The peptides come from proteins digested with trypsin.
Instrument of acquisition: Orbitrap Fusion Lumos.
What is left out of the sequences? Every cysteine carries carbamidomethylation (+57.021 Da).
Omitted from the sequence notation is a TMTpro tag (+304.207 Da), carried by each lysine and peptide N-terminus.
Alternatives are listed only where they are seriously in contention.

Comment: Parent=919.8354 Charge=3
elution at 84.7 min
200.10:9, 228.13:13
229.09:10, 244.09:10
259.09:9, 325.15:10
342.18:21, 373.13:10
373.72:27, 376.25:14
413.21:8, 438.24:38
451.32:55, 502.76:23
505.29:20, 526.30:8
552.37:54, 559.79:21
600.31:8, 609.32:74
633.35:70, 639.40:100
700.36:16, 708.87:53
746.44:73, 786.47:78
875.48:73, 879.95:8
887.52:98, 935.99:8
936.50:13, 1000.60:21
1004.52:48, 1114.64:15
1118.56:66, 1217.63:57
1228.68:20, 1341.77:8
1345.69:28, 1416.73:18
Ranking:
1. AEQLEENVQALNNLTFSTK (prob. 0.99)
Molecular formula: C108[13C]14H199N27[15N]4O40 | Neutral mass: 2756.484 Da
Annotated peaks: 451.32 -> y1, 552.37 -> y2, 639.40 -> y3, 786.47 -> y4, 887.52 -> y5, 1000.60 -> y6, 1114.64 -> y7, 1228.68 -> y8, 1341.77 -> y9, 376.25 -> b1, 505.29 -> b2, 633.35 -> b3, 746.44 -> b4, 875.48 -> b5, 1004.52 -> b6, 1118.56 -> b7, 1217.63 -> b8, 1345.69 -> b9, 1416.73 -> b10, 200.10 -> internal-QA, 228.13 -> internal-VQ, 229.09 -> internal-NN, 244.09 -> internal-EN, 259.09 -> internal-EE, 342.18 -> internal-NVQ, 373.13 -> internal-EEN, 413.21 -> internal-NVQA